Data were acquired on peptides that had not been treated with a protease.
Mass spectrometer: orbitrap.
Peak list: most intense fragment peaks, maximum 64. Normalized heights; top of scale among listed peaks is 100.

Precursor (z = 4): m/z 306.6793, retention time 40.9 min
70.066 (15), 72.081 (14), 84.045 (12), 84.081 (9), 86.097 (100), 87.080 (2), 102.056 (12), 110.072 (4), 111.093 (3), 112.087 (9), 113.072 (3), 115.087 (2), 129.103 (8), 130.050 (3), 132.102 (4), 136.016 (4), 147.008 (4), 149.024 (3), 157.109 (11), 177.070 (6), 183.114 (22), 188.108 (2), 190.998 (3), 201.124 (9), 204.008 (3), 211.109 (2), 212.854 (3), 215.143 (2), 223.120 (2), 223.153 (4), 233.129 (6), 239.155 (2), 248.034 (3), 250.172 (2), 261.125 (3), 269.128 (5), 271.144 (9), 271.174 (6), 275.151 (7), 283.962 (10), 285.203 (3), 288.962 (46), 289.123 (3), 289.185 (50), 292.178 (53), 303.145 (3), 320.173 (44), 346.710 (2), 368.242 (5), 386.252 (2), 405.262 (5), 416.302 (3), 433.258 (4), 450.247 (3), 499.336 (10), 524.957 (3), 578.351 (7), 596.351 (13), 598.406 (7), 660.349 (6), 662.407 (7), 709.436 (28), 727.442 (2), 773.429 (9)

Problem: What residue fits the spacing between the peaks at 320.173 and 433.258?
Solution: The gap is 113.085, which matches leucine or isoleucine (L/I), residue mass 113.084.

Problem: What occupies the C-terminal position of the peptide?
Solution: L/I, leucine or isoleucine.

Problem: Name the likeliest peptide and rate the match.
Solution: RYLEVM(ox)RKL, confident

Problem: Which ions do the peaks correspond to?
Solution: [(72.081, "imm. V"), (84.045, "imm. E-H2O"), (84.081, "imm. K-NH3"), (86.097, "imm. L/I"), (102.056, "imm. E"), (112.087, "imm. R-NH3"), (132.102, "y1"), (292.178, "a2"), (303.145, "b2-NH3"), (320.173, "b2"), (405.262, "a3"), (416.302, "y3"), (433.258, "b3"), (499.336, "y4-CH4SO"), (598.406, "y5-CH4SO"), (662.407, "y5"), (773.429, "y6-H2O")]

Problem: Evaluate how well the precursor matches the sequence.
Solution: The calculated m/z is 306.6787, so the error is +2.0 ppm.

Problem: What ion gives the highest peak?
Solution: m/z: 86.097 | Ion: imm. L/I | Description: the immonium ion of leucine or isoleucine

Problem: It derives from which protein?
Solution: Serine/threonine-protein phosphatase 2A activator (PTPA, Q15257), residues 222 to 230.